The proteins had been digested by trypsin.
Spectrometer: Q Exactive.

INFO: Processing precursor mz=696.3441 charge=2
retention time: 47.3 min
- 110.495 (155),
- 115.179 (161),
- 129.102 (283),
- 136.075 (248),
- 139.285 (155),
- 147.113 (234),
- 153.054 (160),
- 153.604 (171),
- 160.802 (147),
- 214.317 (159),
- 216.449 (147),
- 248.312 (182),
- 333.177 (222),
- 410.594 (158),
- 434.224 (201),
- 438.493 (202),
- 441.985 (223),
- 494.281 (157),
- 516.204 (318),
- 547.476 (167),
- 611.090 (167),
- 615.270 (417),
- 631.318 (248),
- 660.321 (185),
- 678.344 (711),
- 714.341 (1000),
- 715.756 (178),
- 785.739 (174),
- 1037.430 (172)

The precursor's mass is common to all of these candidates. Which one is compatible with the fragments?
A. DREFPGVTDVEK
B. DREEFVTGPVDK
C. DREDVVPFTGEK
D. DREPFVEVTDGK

C - DREDVVPFTGEK. Looking at matched b and y ions, we get 1 for A, 1 for B, 7 for C and 1 for D.

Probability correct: 0.99
Ions assigned: 147.113 (y1); 333.177 (y3); 434.224 (y4); 678.344 (y6); 516.204 (b4); 615.270 (b5); 714.341 (b6); 129.102 (y1-H2O)